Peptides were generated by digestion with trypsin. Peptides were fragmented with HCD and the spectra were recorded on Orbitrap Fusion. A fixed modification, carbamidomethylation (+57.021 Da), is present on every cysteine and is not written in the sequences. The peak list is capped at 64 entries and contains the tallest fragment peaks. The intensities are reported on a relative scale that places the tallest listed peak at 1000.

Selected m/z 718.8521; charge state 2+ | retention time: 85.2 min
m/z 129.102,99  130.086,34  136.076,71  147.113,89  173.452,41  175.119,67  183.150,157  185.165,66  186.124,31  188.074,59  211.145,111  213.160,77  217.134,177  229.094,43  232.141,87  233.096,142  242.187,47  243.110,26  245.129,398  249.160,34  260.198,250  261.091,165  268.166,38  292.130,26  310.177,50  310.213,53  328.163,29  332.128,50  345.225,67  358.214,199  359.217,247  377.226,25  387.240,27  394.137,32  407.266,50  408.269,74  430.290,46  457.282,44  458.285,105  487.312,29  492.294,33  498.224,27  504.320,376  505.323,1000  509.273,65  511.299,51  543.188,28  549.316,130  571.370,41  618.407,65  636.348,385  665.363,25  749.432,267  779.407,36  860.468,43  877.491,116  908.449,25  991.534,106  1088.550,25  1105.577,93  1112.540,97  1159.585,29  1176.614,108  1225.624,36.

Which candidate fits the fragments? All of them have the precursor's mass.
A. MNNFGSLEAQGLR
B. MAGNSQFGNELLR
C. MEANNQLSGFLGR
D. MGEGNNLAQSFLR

C - MEANNQLSGFLGR. The b and y ions that match come to 2 for A, 1 for B, 13 for C and 1 for D.

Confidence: 99%
Interpreted peaks: y1 175.12; y2 232.14; a2 233.10; b2 261.09; internal SGF 292.13; b3 332.13; y3 345.23; y4 492.29; b5-17 543.19; y5 549.32; y6 636.35; y7 749.43; y8-17 860.47; y8 877.49; y9 991.53; y10-17 1088.55; y10 1105.58; y11-17 1159.59; y11 1176.61
Probably mixed in: LPLGFENGVAQYK [z=2] - y1 147.11; b2 211.15; y2 310.18; y4 509.27; y6 665.36; y7 779.41; y8 908.45; y10 1112.54; y11 1225.62